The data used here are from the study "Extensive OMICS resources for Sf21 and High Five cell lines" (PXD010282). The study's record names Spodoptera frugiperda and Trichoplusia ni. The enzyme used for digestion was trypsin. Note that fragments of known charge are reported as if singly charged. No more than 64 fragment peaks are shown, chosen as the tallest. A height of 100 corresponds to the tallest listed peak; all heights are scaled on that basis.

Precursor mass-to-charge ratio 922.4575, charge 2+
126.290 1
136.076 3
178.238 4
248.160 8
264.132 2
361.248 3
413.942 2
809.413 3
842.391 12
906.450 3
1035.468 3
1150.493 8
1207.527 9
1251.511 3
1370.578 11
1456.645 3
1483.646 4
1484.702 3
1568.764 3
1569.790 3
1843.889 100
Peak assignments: y2 (248.16); y3 (361.25); b11 (1370.58); b12 (1483.65)
Interpretation: C(cam)KDVTFNNFM(ox)PILTK (possible)